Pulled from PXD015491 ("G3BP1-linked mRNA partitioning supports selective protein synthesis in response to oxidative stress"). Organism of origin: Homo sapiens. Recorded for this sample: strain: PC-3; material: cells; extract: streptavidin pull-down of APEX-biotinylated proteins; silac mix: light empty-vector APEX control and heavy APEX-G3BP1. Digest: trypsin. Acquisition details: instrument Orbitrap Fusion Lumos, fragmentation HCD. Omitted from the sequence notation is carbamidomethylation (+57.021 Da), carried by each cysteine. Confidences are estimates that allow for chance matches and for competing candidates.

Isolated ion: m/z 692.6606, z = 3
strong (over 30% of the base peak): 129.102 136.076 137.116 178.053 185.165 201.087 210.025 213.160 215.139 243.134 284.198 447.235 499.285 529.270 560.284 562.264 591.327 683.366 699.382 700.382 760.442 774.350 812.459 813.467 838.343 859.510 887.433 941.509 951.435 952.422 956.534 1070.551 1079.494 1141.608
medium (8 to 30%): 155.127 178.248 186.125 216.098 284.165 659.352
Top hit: VLAVNQENEQLM[+15.9949]EDYEK[+8.0142]
Posterior probability: 0.99
PTMs: oxidation on M12 and a heavy SILAC label on K17
Source protein: Alpha-actinin-1 (ACTN1, P12814)
Protein positions: 265-281
Protein's organism: Homo sapiens
Interpreted peaks: 155.127 y1; 284.165 y2; 447.235 y3; 562.264 y4; 838.343 y6; 951.435 y7; 1079.494 y8; 213.160 b2; 284.198 b3; 137.116 y1-H2O; 887.433 y7-CH4SO; 185.165 a2; 136.076 imm. Y